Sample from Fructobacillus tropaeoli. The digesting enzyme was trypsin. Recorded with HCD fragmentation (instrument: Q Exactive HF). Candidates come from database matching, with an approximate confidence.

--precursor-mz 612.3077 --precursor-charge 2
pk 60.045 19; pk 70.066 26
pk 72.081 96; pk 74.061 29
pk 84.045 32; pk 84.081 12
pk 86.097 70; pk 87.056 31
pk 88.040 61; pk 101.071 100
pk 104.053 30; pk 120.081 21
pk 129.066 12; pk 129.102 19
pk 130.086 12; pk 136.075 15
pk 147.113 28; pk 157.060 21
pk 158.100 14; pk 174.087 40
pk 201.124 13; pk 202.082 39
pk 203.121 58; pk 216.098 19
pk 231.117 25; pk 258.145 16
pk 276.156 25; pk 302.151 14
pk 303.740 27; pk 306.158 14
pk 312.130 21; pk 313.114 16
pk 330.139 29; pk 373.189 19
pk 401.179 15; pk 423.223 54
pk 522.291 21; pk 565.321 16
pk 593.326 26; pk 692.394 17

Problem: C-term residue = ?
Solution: Lysine, K.

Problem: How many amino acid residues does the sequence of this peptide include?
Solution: It contains 11 residues.

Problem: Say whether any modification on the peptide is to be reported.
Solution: No reportable modification.

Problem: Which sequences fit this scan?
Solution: NSQAMVAVFEK
Assignment confidence: 0.99

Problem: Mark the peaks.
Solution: 60.045 [S immonium], 72.081 [V immonium], 84.045 [E-18 immonium], 84.081 [K-17 immonium], 87.056 [a1], 101.071 [Q immonium], 104.053 [M immonium], 120.081 [F immonium], 129.102 [y1-18], 130.086 [y1-17], 147.113 [y1], 174.087 [a2], 202.082 [b2], 203.121 [int. MV-28], 216.098 [int. SQ], 231.117 [int. MV], 258.145 [y2-18], 276.156 [y2], 302.151 [a3], 312.130 [b3-18], 313.114 [b3-17], 330.139 [b3], 373.189 [int. AMVA], 401.179 [b4], 423.223 [y3], 522.291 [y4], 593.326 [y5], 692.394 [y6]

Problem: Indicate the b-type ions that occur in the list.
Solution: b2, b3 and b4.

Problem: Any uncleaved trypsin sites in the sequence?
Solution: It has none.